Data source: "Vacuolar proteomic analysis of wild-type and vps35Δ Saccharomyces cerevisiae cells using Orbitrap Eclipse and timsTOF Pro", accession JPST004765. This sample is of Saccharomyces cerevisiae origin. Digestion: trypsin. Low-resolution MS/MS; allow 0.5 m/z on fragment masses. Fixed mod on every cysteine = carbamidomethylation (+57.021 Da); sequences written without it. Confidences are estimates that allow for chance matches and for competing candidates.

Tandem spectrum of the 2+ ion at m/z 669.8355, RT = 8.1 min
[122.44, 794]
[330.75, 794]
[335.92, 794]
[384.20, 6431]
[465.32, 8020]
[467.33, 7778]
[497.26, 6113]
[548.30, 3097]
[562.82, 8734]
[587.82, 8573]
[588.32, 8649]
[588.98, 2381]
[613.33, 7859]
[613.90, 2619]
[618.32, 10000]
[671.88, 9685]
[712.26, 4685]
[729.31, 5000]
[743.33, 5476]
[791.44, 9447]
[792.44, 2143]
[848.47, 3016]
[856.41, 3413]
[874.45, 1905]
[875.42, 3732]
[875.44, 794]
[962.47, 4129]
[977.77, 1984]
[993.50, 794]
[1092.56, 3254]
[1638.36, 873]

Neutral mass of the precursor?
Subtract 1.00728 from the m/z and multiply the result by 2: 1337.656 Da.

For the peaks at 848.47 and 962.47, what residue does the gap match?
The observed gap, 114.00, agrees with the residue mass of asparagine (N), 114.04.

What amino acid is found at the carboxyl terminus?
Lysine (K).

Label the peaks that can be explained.
548.30  y(5)
874.45  y(8) +PND
562.82  y(10)++ +IH
613.33  y(11)++ +T
465.32  b(4)
791.44  b(7) +PND
848.47  b(8) +G
962.47  b(9) +N
993.50  y(9)-H2O
792.44  b(7) iso1

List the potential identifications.
ITIHPNDGNETK
ID confidence: 0.99